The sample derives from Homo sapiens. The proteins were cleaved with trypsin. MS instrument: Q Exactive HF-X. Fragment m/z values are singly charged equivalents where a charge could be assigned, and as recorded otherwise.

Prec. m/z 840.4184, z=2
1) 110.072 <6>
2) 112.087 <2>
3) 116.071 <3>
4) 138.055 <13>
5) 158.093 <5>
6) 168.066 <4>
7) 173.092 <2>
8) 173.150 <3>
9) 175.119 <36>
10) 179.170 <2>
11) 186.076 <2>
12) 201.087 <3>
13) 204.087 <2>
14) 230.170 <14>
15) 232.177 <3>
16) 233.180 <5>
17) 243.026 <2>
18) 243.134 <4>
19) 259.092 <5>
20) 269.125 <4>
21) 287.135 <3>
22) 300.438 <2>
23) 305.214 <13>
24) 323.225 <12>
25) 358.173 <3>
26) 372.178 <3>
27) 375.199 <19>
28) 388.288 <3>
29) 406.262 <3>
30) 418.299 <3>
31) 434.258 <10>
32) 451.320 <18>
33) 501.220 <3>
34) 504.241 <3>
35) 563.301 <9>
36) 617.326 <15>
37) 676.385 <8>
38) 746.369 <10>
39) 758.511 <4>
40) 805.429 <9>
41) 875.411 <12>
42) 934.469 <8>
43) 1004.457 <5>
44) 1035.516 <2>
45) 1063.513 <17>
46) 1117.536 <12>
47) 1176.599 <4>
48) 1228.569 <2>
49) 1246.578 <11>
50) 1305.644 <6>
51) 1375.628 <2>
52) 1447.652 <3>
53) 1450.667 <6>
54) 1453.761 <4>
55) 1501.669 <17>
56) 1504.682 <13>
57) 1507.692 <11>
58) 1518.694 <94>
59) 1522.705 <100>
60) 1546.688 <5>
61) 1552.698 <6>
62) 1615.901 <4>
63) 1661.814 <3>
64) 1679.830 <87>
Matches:
#1 [TMTpro]-EELEEELEAER [50%]
#2 [TMTpro]-EELEEEIEAER [50%]
These differ only by I and L, which have the same mass.
Precursor neutral mass: 1678.822 Da
Peaks accounted for for the leading candidate: imm(R-NH3) = 112.087, y1-NH3 = 158.093, y1 = 175.119, y2-NH3 = 287.135, cleaved tag = 305.214, y3-NH3 = 358.173, internal ELE = 372.178, y3 = 375.199, a1 = 406.262, b1 = 434.258, internal ELEE = 501.220, y4 = 504.241, b2 = 563.301, y5 = 617.326, b3 = 676.385, y6 = 746.369, b4 = 805.429, y7 = 875.411, b5 = 934.469, y8 = 1004.457, a6 = 1035.516, b6 = 1063.513, y9 = 1117.536, b7 = 1176.599, y10-H2O = 1228.569, y10 = 1246.578, b8 = 1305.644, precursor = 1679.830